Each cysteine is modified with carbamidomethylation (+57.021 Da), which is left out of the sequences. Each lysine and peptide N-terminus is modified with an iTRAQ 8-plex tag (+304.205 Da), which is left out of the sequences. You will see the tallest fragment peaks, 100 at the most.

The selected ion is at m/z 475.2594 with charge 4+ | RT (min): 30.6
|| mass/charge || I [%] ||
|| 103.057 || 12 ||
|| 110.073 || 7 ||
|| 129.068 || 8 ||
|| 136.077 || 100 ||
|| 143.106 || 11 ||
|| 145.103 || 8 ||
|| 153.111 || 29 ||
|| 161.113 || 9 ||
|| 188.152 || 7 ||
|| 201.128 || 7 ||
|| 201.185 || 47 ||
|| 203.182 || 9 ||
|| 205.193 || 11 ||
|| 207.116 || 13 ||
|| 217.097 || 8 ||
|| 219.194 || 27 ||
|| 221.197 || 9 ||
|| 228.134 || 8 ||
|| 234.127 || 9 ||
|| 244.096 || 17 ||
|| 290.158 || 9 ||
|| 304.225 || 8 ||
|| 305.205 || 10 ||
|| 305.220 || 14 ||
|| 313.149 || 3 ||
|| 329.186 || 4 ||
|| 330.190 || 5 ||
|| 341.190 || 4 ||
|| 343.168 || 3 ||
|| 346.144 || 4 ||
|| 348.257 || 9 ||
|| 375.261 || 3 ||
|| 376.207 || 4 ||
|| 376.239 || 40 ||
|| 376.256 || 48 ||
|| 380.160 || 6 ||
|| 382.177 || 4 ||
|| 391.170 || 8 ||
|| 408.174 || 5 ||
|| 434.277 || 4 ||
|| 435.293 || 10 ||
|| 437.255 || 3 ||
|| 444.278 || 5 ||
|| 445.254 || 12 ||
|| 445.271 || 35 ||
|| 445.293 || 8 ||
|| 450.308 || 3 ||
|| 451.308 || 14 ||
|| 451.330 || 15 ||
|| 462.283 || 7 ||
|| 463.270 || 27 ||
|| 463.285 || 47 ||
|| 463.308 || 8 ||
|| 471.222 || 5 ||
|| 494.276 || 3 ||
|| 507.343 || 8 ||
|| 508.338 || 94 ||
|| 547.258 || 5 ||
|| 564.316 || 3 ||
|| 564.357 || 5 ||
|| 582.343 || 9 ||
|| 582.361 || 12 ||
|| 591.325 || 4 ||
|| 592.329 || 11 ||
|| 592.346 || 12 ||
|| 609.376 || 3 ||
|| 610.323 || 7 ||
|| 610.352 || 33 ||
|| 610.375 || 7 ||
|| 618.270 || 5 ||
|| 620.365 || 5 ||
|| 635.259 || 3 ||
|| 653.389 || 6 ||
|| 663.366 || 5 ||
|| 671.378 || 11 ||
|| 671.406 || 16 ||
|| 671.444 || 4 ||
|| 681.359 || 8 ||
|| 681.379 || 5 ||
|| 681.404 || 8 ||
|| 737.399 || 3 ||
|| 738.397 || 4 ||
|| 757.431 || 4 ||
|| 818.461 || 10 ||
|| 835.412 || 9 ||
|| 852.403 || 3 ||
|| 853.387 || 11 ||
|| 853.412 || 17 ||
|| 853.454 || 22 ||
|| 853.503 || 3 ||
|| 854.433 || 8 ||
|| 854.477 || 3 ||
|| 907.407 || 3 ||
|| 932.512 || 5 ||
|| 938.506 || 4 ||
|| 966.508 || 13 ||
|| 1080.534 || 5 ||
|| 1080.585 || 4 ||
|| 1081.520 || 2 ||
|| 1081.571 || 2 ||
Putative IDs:
#1 ASFAGDLNFYGK	0.99
Modifications: only the fixed ones | Chemical formula: C74[13C]14H132N20[15N]2O24 | Precursor mass error: -5.8 ppm | Bonds covered: 9 of 11 | Precursor neutral mass: 1897.008 Da | Order not shown by the fragments: D6-L7, G11-K12
Annotation: y2 at 508.338, y3 at 671.406, y4 at 818.461, y5 at 932.512, b1 at 376.256, b2 at 463.285, b3 at 610.352, b4 at 681.379, b5 at 738.397, b7 at 966.508, y3-H2O at 653.389, b2-H2O at 445.271, b3-H2O at 592.346, b4-H2O at 663.366, b6-H2O at 835.412, a1 at 348.257, a2 at 435.293, a3 at 582.361, Imm-Y at 136.077

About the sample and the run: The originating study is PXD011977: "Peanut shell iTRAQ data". Biological source: Arachis hypogaea. Sample conditions: run type: fraction series; material: shell; extract: high-pH reversed-phase peptide fraction; itraq channels: mixed treatment conditions. Digestion of the proteins employed trypsin. Instrument for these spectra: TripleTOF 5600.